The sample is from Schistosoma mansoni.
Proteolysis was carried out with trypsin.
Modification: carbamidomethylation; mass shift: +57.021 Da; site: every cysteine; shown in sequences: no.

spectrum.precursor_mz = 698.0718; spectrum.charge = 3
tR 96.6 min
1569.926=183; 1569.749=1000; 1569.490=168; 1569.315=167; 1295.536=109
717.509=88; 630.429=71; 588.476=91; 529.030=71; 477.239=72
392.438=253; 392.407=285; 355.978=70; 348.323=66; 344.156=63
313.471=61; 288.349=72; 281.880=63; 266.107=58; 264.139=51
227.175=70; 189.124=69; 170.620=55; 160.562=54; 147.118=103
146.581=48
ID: ILLSLPNLQQLDANLTGVGI (0.60)
Observed mass: 2091.194 Da
Fragment matches: 227.18 (b2), 189.12 (y2)